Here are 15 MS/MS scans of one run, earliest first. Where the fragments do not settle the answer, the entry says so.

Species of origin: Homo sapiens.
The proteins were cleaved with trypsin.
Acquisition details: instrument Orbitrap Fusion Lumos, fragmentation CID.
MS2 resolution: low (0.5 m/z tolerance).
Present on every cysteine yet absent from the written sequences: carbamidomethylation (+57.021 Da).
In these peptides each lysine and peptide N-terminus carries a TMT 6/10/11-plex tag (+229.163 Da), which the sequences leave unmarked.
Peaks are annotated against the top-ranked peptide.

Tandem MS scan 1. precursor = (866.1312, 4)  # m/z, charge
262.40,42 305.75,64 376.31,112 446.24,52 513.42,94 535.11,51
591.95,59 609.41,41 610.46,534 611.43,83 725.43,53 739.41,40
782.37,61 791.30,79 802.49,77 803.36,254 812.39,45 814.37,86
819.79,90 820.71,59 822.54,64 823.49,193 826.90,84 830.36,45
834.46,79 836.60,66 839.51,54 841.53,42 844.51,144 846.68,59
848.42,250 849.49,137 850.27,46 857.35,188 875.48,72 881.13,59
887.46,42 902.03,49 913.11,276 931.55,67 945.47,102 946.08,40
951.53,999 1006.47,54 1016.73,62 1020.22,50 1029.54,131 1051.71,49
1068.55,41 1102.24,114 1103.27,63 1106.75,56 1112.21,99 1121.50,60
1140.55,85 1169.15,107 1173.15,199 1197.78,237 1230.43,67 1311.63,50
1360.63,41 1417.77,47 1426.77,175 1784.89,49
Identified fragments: 305.75 y3^2, 376.31 y1, 446.24 b2, 513.42 y2, 591.95 b10^2, 610.46 y3, 611.43 y3+i, 725.43 y4, 782.37 b17-H2O^2, 791.30 b17^2, 803.36 b6, 822.54 y5-H2O, 823.49 y5-NH3, 826.90 b18^2, 841.53 y15^2, 844.51 y28^3, 931.55 b7, 946.08 b22-H2O^2, 951.53 b32^3, 1029.54 b34^3, 1068.55 b8, 1112.21 y24^2, 1140.55 y25^2, 1169.15 y26^2, 1173.15 b28^2, 1197.78 y27^2, 1311.63 b30^2, 1417.77 b32-H2O^2, 1426.77 b32^2
Potential peptides:
- TDNAGDQHGGGGGGGGGAGAAGGGGGGENYDDPHK, carrying a sodium ion in place of a proton (+21.982 Da) at an undetermined site [0.90]
From protein: Heterogeneous nuclear ribonucleoprotein L (HNRNPL, P14866) | Organism: Homo sapiens

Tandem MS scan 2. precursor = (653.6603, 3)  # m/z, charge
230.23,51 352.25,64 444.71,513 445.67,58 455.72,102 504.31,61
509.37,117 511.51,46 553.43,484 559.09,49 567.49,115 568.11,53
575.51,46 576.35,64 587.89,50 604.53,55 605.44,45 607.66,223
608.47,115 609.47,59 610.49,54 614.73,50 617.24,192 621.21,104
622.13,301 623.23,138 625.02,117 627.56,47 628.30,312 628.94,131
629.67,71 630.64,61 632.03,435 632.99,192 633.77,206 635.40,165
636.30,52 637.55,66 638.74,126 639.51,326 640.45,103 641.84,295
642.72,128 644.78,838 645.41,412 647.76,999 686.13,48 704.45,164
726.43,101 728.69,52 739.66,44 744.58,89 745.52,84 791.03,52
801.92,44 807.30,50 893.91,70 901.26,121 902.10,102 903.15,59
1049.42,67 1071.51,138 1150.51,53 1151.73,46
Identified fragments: 444.71 y5^2, 504.31 y2, 509.37 y6^2, 628.30 y8^2, 647.76 precursor-H2O^3, 686.13 y9^2, 704.45 b4, 728.69 b10^2, 1071.51 b7
Potential peptides:
- TEEDSEEVREQK, carrying a sodium ion in place of a proton (+21.982 Da) at an undetermined site [0.90]
From protein: Hsp90 co-chaperone Cdc37 (CDC37, Q16543) | Organism: Homo sapiens

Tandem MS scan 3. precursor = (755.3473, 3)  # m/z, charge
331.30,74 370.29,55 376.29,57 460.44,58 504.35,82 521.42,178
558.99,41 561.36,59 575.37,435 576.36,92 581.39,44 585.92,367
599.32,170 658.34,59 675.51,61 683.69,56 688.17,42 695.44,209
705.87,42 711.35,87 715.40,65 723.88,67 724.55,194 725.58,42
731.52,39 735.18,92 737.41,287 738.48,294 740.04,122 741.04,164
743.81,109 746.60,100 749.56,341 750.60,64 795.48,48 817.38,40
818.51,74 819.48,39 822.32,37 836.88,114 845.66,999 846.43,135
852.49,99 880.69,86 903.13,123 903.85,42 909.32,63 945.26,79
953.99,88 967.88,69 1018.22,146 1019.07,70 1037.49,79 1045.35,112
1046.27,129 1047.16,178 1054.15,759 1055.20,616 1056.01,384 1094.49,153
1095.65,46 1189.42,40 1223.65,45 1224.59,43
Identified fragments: 331.30 b1, 376.29 y1, 460.44 b2, 521.42 y8^2, 561.36 y3, 575.37 b3, 576.36 b3+i, 585.92 y9^2, 658.34 y4-NH3, 675.51 y4, 723.88 y11^2, 749.56 precursor-H2O^3, 795.48 b13^2, 818.51 b6, 819.48 b6+i, 845.66 y14^2, 852.49 b14^2, 903.13 y15^2, 909.32 b15^2, 1094.49 b8, 1095.65 b8+i, 1223.65 b9, 1224.59 b9+i
Potential peptides:
- TEDGGEFEEGASENNAK, carrying a sodium ion in place of a proton (+21.982 Da) at an undetermined site [0.90]
From protein: 17S U2 SnRNP complex component HTATSF1 (HTATSF1, O43719) | Organism: Homo sapiens

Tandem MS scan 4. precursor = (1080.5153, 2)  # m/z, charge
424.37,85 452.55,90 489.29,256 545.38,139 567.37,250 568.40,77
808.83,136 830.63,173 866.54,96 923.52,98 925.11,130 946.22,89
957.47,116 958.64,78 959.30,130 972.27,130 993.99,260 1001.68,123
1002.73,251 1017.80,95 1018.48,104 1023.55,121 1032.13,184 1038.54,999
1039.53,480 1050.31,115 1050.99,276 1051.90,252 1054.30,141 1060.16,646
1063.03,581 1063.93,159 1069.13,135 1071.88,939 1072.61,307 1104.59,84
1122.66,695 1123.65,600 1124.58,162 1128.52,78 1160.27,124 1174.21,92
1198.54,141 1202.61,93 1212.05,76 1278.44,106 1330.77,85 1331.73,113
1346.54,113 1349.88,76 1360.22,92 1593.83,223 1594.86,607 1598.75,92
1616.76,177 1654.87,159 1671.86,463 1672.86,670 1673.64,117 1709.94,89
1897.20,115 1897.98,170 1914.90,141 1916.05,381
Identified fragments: none
Potential peptides: no reliable match

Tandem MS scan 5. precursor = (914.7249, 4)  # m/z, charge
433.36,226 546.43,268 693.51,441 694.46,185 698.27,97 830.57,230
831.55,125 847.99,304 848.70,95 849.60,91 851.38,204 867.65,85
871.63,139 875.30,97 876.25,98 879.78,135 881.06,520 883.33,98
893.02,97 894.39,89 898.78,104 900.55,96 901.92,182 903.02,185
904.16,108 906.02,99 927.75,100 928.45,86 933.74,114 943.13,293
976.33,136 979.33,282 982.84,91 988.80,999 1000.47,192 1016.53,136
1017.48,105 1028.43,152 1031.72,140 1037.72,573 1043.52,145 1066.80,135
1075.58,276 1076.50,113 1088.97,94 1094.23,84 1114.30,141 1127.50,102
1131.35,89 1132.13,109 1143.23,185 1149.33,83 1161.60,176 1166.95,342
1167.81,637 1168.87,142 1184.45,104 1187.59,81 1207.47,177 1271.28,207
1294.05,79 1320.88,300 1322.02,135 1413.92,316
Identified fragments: 433.36 y2, 546.43 y3, 693.51 y4, 694.46 y4+i, 830.57 y5, 831.55 y5+i, 851.38 y17^3, 901.92 b13^2, 927.75 y13^2, 988.80 b22^3, 1000.47 y22^3 or b8-H2O, 1016.53 y6, 1017.48 y6+i, 1037.72 b23^3, 1043.52 y23^3, 1207.47 b18^2, 1271.28 b19^2, 1320.88 b20^2, 1413.92 b21^2
Potential peptides:
- SLVESVSSSPNKESNEEEQVWHFLGK, carrying a sodium ion in place of a proton (+21.982 Da) at an undetermined site [0.90]
From protein: Inorganic pyrophosphatase 2, mitochondrial (PPA2, Q9H2U2) | Organism: Homo sapiens

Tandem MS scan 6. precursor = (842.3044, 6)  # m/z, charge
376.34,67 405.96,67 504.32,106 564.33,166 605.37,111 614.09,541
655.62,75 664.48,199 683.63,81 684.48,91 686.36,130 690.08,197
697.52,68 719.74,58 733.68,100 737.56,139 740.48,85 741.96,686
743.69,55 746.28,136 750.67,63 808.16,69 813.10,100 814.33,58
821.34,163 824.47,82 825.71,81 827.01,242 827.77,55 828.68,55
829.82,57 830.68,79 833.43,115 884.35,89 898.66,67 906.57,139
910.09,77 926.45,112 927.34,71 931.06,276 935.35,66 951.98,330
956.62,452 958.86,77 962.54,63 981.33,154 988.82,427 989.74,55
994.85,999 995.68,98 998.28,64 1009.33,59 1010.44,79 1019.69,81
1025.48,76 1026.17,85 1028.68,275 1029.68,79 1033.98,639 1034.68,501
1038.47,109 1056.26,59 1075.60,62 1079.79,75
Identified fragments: 376.34 y1, 504.32 y2, 605.37 y3, 614.09 b10^2 or b4, 994.85 y23^3, 1028.68 y14^2 or y7-H2O, 1033.98 b16^2
Potential peptides:
- DGVLTLANNVTPAKDVPPLSETEATPVPIKDMEIAQTQK at M+1 [0.40]
- DGVLTLANNVTPAKDVPPLSETEATPVPIKDMEIAQ[Deamidated]TQK [0.20]
Deamidation and a 13C precursor both add about 1 Da.

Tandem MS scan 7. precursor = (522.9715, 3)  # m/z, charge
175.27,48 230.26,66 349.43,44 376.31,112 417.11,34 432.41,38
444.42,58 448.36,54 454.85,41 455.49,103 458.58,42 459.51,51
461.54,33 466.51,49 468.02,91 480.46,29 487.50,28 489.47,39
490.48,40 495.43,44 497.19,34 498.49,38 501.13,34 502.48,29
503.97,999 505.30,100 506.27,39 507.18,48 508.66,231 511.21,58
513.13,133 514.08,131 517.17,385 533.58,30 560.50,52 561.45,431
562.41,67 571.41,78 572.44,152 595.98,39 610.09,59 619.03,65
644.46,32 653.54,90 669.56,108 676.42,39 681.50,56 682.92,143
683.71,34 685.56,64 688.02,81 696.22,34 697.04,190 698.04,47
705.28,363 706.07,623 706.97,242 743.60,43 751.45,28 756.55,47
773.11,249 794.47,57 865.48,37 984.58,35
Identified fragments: 444.42 b2, 448.36 y4, 498.49 y9^2, 503.97 b7^2, 517.17 precursor-H2O^3, 561.45 y5, 572.44 b3, 619.03 y11^2, 653.54 b10^2, 685.56 b4, 688.02 b11-H2O^2, 697.04 b11^2, 756.55 b5
Potential peptides:
- TLQLALDLVSSR with a sodium ion in place of a proton (+21.982 Da); the site is not settled [0.90]
From protein: Coatomer subunit beta (COPB1, P53618) | Organism: Homo sapiens

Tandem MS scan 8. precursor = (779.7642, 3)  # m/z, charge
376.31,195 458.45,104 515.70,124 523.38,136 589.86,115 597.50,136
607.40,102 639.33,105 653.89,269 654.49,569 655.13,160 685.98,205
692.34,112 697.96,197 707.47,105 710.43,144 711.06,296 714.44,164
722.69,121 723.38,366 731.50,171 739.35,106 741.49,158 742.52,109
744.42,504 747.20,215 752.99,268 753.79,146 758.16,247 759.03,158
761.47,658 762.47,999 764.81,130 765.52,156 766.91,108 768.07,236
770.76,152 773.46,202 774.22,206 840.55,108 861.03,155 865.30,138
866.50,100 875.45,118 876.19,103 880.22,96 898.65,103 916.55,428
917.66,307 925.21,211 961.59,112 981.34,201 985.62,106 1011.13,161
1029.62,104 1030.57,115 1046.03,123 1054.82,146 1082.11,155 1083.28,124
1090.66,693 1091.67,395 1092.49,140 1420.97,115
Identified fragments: none
Potential peptides: not identified

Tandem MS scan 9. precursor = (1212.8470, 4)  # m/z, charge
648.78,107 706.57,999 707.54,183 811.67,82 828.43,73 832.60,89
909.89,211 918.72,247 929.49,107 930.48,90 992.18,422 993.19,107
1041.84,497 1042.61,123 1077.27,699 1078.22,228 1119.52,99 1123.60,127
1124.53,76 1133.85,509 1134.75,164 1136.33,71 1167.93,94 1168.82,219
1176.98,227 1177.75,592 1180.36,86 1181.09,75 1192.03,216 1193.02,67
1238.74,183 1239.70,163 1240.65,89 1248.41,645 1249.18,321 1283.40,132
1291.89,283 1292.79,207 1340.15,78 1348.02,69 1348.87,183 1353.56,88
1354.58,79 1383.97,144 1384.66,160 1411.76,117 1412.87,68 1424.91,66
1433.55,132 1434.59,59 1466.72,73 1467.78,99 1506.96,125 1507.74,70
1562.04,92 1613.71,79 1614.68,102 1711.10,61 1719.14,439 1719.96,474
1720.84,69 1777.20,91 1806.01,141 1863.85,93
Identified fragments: 648.78 b7^2, 706.57 b8^2, 811.67 b10^2, 828.43 y6, 832.60 y22^3, 918.72 b12^2, 929.49 y7, 992.18 b13^2, 1041.84 b14^2, 1077.27 b15^2, 1123.60 y9, 1124.53 y9+i, 1133.85 b16^2, 1176.98 b17^2, 1238.74 y10, 1239.70 y10+i, 1248.41 y22^2, 1291.89 y23^2, 1348.02 y24^2, 1353.56 y11, 1354.58 y11+i, 1411.76 b8, 1412.87 b8+i, 1466.72 y12, 1506.96 y27^2, 1719.14 y31^2
Potential peptides:
- SSECMKDDPITLFVALSPQGTAQGELFLDDGHTFNYQTR at M+1 [0.75]
- SSECMKDDPITLFVALSPQGTAQ[Deamidated]GELFLDDGHTFNYQTR [0.05]
- SSECMKDDPITLFVALSPQ[Deamidated]GTAQGELFLDDGHTFNYQTR [0.05]
Deamidation and a 13C precursor both add about 1 Da.
From protein: Neutral alpha-glucosidase AB (GANAB, Q14697) | Organism: Homo sapiens

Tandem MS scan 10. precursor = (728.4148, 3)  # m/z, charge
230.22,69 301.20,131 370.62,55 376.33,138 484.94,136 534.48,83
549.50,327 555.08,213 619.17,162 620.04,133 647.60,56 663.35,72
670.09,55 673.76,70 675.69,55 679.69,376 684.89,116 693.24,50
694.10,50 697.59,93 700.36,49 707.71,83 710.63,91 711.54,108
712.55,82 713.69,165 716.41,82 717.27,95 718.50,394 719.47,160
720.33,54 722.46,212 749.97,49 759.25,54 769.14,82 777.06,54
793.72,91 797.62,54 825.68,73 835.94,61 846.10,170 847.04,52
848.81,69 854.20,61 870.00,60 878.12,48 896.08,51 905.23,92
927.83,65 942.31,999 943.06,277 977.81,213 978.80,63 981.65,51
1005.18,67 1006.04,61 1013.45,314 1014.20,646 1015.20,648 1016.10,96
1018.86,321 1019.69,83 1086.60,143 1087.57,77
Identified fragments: 301.20 b1, 376.33 y1, 484.94 y7^2, 534.48 y3, 549.50 y8^2, 663.35 y10^2, 711.54 b5, 718.50 y5, 719.47 y5+i, 722.46 precursor-H2O^3, 769.14 b12^2, 793.72 y12^2, 825.68 b13^2, 854.20 b14^2, 942.31 y15^2, 1086.60 b8, 1087.57 b8+i
Potential peptides:
- APSIIFIDELDAIGTK with a sodium ion in place of a proton (+21.982 Da); the site is not settled [0.90]
From protein: 26S proteasome regulatory subunit 6A (PSMC3, P17980) | Organism: Homo sapiens

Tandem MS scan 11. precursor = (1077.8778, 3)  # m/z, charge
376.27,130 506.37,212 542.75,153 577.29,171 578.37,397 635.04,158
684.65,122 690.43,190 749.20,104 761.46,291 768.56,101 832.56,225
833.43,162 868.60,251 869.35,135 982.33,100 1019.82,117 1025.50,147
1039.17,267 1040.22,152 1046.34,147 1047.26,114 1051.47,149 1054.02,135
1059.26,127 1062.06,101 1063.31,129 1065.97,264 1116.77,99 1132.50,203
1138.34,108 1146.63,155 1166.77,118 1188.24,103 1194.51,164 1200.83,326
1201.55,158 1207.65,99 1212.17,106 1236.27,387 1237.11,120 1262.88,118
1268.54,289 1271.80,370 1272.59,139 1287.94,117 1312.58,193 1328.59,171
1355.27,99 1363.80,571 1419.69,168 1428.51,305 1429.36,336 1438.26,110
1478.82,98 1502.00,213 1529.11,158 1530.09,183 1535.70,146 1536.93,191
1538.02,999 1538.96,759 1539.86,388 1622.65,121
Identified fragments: none
Potential peptides: unidentified

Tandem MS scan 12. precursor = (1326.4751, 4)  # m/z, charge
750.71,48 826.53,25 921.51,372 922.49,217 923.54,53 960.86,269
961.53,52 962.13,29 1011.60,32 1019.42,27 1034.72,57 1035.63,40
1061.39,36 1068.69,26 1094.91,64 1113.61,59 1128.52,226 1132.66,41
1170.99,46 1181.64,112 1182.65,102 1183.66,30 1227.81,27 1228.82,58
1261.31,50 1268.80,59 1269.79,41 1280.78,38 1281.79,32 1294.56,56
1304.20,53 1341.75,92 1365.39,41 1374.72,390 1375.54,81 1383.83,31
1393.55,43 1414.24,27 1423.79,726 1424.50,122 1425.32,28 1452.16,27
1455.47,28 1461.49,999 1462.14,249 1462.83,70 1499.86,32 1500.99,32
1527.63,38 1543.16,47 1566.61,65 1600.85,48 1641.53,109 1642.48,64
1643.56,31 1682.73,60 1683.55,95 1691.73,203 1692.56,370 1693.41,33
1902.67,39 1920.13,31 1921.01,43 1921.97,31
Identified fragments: 921.51 y6, 922.49 y6+i, 960.86 y15^2, 1034.72 y7, 1035.63 y7+i, 1113.61 b17^2, 1128.52 b25^3, 1181.64 y8, 1182.65 y8+i, 1228.82 b19^2, 1280.78 y9, 1281.79 y9+i, 1341.75 b31^3, 1374.72 b32^3, 1383.83 b10-H2O, 1423.79 y21^2 or b33^3, 1461.49 b34^3, 1462.14 b21-H2O^2, 1641.53 b24^2, 1691.73 b25^2, 1920.13 y15, 1921.01 y15+i
Potential peptides:
- RN[Deamidated]IPPYFVALVPQEEELDDQKIQVTPPGFQLVFLPFADDK at M+1 [0.35]
- RNIPPYFVALVPQEEELDDQKIQVTPPGFQLVFLPFADDK at M+2 [0.20]
- RNIPPYFVALVPQ[Deamidated]EEELDDQKIQVTPPGFQLVFLPFADDK at M+1 [0.20]
- RNIPPYFVALVPQEEELDDQKIQVTPPGFQ[Deamidated]LVFLPFADDK at M+1 [0.05]
Deamidation and a 13C precursor both add about 1 Da.

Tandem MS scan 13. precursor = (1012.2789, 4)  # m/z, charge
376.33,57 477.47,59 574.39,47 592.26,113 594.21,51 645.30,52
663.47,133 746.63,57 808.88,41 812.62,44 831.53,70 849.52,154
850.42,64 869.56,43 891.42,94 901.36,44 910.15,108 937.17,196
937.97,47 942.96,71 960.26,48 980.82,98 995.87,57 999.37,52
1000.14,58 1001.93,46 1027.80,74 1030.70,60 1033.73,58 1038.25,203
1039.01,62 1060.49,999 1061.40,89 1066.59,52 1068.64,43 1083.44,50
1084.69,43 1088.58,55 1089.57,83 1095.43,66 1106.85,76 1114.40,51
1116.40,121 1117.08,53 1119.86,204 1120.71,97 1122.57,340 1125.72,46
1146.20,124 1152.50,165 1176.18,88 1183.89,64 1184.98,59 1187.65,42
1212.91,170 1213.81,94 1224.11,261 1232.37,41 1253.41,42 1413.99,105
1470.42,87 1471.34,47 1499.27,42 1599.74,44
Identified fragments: 376.33 y1, 477.47 y2, 574.39 y3-H2O, 592.26 y3, 663.47 y4, 831.53 y6-H2O, 849.52 y6, 850.42 y6+i, 869.56 b6, 1038.25 b17^2, 1088.58 y9-H2O, 1089.57 y9-NH3, 1106.85 y9, 1119.86 b18^2, 1212.91 b19^2, 1413.99 b23^2, 1470.42 b24^2
Potential peptides:
- DIQAPDGLAVDWIHSNIYWTDSVLGTVSVADTK at M+1 [0.85]
Mods: only the fixed ones | Theoretical neutral mass: 4044.0886 Da | From protein: Low-density lipoprotein receptor (LDLR, P01130) | Organism: Homo sapiens | Order not shown by the fragments: D1-D6, G7-I17, T20-V23, G25-V27, S28-V29

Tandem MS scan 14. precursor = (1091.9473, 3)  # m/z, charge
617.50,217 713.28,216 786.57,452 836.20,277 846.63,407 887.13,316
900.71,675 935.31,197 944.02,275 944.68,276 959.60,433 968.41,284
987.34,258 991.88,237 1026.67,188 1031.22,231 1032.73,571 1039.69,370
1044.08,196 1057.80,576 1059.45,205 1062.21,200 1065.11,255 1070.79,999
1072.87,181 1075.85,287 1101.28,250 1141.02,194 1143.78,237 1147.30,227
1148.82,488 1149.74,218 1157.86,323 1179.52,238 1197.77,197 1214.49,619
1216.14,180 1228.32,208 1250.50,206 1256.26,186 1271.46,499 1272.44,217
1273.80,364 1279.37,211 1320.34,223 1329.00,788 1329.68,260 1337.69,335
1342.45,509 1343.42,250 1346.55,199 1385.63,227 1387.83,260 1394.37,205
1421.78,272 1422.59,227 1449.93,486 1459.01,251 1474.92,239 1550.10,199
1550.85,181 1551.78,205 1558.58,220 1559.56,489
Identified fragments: 617.50 y3, 786.57 b9^2, 836.20 b10^2, 846.63 y5, 900.71 b11^2, 944.02 b12^2, 959.60 y6, 1057.80 b14^2, 1072.87 y7, 1101.28 b15^2, 1148.82 b16-H2O^2, 1157.86 b16^2, 1214.49 b17^2, 1216.14 y17^2, 1271.46 b18^2, 1273.80 y9, 1329.00 b19^2, 1337.69 y19^2
Potential peptides:
- QEIENLKEEVESLNSLINDLQK at M+1 [0.75]
- QEIENLKEEVESLN[Deamidated]SLINDLQK [0.15]
Deamidation and a 13C precursor both add about 1 Da.
From protein: Coiled-coil domain-containing protein 186 (CCDC186, Q7Z3E2) | Organism: Homo sapiens

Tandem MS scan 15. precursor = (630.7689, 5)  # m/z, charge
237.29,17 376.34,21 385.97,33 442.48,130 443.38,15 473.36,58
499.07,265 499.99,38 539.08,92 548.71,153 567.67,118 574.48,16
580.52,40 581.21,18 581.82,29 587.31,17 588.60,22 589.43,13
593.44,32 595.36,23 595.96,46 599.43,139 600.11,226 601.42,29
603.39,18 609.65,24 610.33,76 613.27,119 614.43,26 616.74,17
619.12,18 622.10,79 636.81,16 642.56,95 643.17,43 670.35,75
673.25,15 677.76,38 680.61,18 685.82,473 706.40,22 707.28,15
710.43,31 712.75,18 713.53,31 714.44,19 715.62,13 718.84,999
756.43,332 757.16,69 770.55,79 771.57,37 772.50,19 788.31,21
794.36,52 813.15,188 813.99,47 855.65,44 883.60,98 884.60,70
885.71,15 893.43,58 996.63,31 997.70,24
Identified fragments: 376.34 y1, 442.48 b7^2, 473.36 y2, 499.07 b8^2, 548.71 b9^2, 599.43 y11^3, 642.56 y12^3, 685.82 y13^3, 713.53 b5, 714.44 b5+i, 718.84 y14^3, 756.43 y15^3, 813.15 y17^3, 883.60 b7, 884.60 b7+i, 996.63 b8, 997.70 b8+i
Potential peptides:
- LGSLIGLIVEEGEDWKHVEIPK at M+1 [0.99]
Mods: only the fixed ones | Theoretical neutral mass: 3147.8152 Da | From protein: Pyruvate dehydrogenase protein X component, mitochondrial (PDHX, O00330) | Organism: Homo sapiens | Order not shown by the fragments: L1-I5, G6-L7, G12-I20